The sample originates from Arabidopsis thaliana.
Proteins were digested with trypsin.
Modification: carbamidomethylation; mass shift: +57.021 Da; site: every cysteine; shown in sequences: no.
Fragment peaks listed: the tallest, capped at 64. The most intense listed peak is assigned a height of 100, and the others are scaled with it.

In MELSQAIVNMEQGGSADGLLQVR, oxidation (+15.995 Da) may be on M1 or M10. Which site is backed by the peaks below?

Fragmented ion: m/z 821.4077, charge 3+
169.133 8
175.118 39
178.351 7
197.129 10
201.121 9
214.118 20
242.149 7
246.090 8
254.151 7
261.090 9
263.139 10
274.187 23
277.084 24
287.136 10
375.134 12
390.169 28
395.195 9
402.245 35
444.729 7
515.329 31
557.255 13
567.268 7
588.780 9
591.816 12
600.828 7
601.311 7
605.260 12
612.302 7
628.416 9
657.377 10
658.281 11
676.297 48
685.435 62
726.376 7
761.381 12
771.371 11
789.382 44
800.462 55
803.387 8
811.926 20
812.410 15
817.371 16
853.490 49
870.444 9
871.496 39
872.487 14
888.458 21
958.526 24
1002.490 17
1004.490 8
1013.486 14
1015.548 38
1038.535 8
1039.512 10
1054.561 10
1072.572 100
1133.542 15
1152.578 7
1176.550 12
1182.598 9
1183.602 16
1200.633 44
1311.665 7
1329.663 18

For b3 at 390.169, b6 at 676.297 and b7 at 789.382, M1 gives a match and placement on M10 gives none. Modification site M1, peptide M[+15.9949]ELSQAIVNMEQGGSADGLLQVR.

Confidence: confident, 99%
Peak labels:
y11: 1072.57
y6: 685.44
y7: 800.46
y8-H2O: 853.49
b6: 676.30
b7: 789.38
y12: 1200.63
y1: 175.12
y8: 871.50
y10: 1015.55
y3: 402.25
y4: 515.33
b3: 390.17
b2: 277.08
y9: 958.53
y2: 274.19
b8: 888.46
int VN: 214.12
y13: 1329.66
b9: 1002.49
y12-NH3: 1183.60
b10: 1133.54
int NME: 375.13
b5: 605.26
a7: 761.38
y12-H2O(2+): 591.82
b6-H2O: 658.28
b7-H2O: 771.37
y11-H2O: 1054.56
int SQA: 287.14
y5: 628.42
b8-H2O: 870.44
int LS: 201.12
int ME: 261.09
int NM: 246.09
b6-CH4SO: 612.30
y12(2+): 600.83
int LQ: 242.15
y13-H2O: 1311.67